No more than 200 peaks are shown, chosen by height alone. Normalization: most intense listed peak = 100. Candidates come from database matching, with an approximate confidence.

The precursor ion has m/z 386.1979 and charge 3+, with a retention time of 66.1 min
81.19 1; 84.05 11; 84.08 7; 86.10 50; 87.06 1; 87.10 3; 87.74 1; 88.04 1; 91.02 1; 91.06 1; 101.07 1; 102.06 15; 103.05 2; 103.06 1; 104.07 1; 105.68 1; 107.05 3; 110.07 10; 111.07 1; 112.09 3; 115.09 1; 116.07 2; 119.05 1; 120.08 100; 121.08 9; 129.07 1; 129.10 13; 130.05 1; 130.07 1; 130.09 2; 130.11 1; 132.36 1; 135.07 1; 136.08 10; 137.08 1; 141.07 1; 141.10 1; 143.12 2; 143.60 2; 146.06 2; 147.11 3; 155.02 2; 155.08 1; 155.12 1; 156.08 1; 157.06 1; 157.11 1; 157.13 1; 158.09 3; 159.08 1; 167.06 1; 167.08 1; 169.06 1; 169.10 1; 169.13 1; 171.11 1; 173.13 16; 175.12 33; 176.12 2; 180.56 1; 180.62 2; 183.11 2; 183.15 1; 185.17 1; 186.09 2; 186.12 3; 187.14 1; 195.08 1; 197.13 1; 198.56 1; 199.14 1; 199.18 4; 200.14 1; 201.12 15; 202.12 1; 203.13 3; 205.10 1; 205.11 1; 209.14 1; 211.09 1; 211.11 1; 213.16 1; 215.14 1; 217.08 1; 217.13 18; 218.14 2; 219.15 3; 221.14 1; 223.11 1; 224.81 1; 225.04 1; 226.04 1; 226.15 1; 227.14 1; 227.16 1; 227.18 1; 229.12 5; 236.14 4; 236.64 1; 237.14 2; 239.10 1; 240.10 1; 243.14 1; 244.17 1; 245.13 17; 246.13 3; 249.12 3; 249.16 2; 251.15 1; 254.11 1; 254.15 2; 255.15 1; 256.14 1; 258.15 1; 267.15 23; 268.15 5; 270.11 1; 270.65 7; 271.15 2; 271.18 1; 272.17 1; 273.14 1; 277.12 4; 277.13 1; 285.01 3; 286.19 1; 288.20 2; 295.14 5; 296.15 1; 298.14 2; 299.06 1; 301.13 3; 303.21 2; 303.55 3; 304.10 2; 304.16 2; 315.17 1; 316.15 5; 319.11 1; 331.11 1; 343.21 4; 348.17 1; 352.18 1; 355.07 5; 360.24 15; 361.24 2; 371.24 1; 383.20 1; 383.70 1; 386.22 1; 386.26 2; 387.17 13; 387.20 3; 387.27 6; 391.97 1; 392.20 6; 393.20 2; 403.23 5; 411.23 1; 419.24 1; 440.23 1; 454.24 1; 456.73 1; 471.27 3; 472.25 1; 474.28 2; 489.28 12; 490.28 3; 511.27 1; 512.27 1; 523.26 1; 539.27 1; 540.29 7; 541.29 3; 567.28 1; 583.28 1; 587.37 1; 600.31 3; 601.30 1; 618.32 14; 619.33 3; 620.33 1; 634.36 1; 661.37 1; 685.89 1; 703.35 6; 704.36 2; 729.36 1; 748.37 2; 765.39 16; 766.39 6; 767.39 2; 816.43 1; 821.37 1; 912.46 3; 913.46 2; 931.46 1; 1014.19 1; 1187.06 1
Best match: PFFFEEGKR
Match confidence: very high, 99%
Mods: none | Calculated monoisotopic mass: 1155.5713 Da | Backbone bonds with an ion: 7 of 8 | Observed mass: 1155.572 Da | Order not shown by the fragments: P1-F2
Ion assignments:
120.08  immonium F
175.12  y1
267.15  internal FF-CO
217.13  a2
245.13  b2
765.39  y6
102.06  immonium E
360.24  y3
618.32  y5
489.28  y4
84.05  immonium E-H2O
121.08  immonium F isotope
84.08  immonium K-NH3
392.20  b3
766.39  y6 isotope
295.14  internal FF
268.15  internal FF-CO isotope
277.12  internal FE
236.14  y4-H2O++
343.21  y3-NH3
249.12  internal FE-CO
158.09  y1-NH3
600.31  y5-H2O
619.33  y5 isotope
112.09  immonium R-NH3
186.12  internal GK
471.27  y4-H2O
490.28  y4 isotope
246.13  b2 isotope
912.46  y7
180.62  y3++
393.20  b3 isotope
361.24  y3 isotope
218.14  a2 isotope
176.12  y1 isotope
303.21  y2
913.46  y7 isotope
767.39  y6 2nd isotope
143.60  y2-NH3++
286.19  y2-NH3
511.27  a4
296.15  internal FF isotope
383.20  y6++
315.17  internal EGK
539.27  b4
456.73  y7++
236.64  y4-H2O++ isotope
157.11  y1-H2O
472.25  y4-NH3
383.70  y6++ isotope
620.33  y5 2nd isotope
103.06  immonium E isotope
512.27  a4 isotope

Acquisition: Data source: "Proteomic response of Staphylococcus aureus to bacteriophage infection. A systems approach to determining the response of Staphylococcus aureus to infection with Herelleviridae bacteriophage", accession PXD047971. Sample species: Staphylococcus aureus. Sample details: strain: SA191REV (sequence type 239); material: cells; medium: LB. Proteins were proteolysed with trypsin. Note that the instrument was Q Exactive HF.